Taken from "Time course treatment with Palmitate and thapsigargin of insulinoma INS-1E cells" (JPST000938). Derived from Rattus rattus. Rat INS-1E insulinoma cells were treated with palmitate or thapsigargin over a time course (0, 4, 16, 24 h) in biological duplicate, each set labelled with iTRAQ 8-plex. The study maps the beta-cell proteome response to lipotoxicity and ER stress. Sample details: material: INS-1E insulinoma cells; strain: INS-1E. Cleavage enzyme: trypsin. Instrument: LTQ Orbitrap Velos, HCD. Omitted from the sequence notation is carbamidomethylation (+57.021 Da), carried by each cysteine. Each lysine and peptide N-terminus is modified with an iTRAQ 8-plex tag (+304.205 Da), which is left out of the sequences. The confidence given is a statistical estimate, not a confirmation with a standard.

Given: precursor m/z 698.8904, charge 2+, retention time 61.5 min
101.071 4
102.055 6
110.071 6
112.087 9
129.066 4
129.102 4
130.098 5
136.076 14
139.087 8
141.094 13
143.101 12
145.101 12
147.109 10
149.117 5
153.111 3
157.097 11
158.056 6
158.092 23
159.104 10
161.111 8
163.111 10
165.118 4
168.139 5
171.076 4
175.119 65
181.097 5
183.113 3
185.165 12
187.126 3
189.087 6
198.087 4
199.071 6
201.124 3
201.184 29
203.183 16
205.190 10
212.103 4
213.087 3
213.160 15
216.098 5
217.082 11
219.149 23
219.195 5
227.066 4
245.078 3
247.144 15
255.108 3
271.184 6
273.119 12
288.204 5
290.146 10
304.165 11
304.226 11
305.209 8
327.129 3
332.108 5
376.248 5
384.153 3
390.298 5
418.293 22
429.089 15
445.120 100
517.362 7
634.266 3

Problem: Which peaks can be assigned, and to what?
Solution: 175.119 -> y1, 290.146 -> y2, 634.266 -> y6, 418.293 -> b1, 517.362 -> b2, 158.092 -> y1-NH3, 273.119 -> y2-NH3, 390.298 -> a1, 198.087 -> int. GAS-H2O, 216.098 -> int. GAS, 304.165 -> int. FVG, 332.108 -> int. SED, 102.055 -> immonium E, 112.087 -> immonium R-NH3, 305.209 -> intact tag

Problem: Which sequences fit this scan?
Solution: LVFVGASEDR (confidence 99%)

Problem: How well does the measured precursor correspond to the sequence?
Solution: The m/z calculates to 698.8905, so the error is -0.2 ppm.

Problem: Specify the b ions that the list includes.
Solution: b1 and b2.

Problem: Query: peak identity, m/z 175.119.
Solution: The ion y1 gives the peak at m/z 175.119; it corresponds to the last residue (R), charge 1+.

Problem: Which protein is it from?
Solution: Peroxisomal ATPase PEX6 (Pex6, P54777, Rattus norvegicus), residues 865 to 874.